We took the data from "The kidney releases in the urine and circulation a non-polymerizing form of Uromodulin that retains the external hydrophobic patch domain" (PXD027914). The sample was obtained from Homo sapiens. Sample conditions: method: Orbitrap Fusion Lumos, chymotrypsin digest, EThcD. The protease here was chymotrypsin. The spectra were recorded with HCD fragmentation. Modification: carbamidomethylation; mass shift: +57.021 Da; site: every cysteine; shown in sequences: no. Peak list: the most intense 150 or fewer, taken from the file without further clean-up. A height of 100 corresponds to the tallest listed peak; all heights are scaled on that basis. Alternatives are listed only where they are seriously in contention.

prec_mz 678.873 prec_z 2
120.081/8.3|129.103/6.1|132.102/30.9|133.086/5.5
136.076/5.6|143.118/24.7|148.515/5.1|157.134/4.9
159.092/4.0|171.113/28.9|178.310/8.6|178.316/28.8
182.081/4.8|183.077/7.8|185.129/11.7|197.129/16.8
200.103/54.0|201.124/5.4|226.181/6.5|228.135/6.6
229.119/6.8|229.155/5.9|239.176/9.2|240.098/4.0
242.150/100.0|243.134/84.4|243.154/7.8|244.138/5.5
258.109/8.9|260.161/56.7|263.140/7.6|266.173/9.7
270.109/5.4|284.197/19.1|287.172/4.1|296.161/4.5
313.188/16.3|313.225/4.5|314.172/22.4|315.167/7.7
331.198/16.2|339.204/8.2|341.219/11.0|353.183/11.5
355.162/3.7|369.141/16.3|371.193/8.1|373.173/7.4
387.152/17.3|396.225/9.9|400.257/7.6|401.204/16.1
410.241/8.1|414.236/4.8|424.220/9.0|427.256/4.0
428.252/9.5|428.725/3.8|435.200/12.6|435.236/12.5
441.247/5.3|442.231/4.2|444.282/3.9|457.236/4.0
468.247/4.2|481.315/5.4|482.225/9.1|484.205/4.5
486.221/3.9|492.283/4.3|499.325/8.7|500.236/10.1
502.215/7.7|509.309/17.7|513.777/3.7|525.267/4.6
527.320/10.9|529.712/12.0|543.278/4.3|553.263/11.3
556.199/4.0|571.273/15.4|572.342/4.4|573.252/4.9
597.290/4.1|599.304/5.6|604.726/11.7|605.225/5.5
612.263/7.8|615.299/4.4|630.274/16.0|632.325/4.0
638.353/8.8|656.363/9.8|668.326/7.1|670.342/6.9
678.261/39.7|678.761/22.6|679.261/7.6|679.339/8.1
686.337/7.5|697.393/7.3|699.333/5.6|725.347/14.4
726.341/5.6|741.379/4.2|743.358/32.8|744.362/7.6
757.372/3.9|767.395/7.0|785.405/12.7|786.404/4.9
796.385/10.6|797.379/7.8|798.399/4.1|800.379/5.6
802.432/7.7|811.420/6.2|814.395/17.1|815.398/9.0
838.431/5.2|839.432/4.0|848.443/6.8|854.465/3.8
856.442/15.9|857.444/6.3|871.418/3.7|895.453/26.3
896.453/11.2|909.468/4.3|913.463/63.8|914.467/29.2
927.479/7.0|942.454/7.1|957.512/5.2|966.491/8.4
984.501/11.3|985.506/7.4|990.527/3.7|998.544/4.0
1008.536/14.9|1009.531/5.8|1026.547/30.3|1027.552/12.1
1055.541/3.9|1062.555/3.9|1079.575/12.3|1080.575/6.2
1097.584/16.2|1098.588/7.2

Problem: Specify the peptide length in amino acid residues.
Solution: The peptide has 13 residues.

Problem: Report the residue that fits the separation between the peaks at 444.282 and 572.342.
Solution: Difference 128.060, in line with glutamine (Q) (residue mass 128.059).

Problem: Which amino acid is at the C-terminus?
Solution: Leucine or isoleucine, L/I.

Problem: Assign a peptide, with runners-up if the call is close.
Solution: GLIGSVEEQLAQL, probability 99%

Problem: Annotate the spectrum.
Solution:
m/z 132.102: y1
m/z 143.118: a2
m/z 171.113: b2
m/z 242.150: y2-H2O
m/z 243.134: y2-NH3
m/z 243.154: y2-H2O isotope
m/z 244.138: y2-NH3 isotope
m/z 260.161: y2
m/z 284.197: b3
m/z 313.188: y3-H2O
m/z 313.225: a4
m/z 314.172: y3-NH3
m/z 331.198: y3
m/z 341.219: b4
m/z 353.183: int(EQL-H2O)
m/z 369.141: int(EEQ-H2O)
m/z 371.193: int(EQL)
m/z 373.173: int(GSVE)
m/z 387.152: int(EEQ)
m/z 400.257: a5
m/z 410.241: b5-H2O
m/z 427.256: y4-NH3
m/z 428.252: b5
m/z 441.247: int(QLAQ)
m/z 442.231: int(EQLA)
m/z 444.282: y4
m/z 486.221: int(VEEQ)
m/z 499.325: a6
m/z 500.236: int(EEQL)
m/z 509.309: b6-H2O
m/z 527.320: b6
m/z 572.342: y5
m/z 638.353: b7-H2O
m/z 656.363: b7
m/z 767.395: b8-H2O
m/z 785.405: b8
m/z 786.404: b8 isotope
m/z 895.453: b9-H2O
m/z 896.453: b9-H2O isotope
m/z 913.463: b9
m/z 914.467: b9 isotope
m/z 1008.536: b10-H2O
m/z 1009.531: b10-H2O isotope
m/z 1026.547: b10
m/z 1027.552: b10 isotope
m/z 1055.541: y10-H2O
m/z 1079.575: b11-H2O
m/z 1080.575: b11-H2O isotope
m/z 1097.584: b11
m/z 1098.588: b11 isotope

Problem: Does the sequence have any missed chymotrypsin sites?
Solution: 2 altogether: after L2 and L10.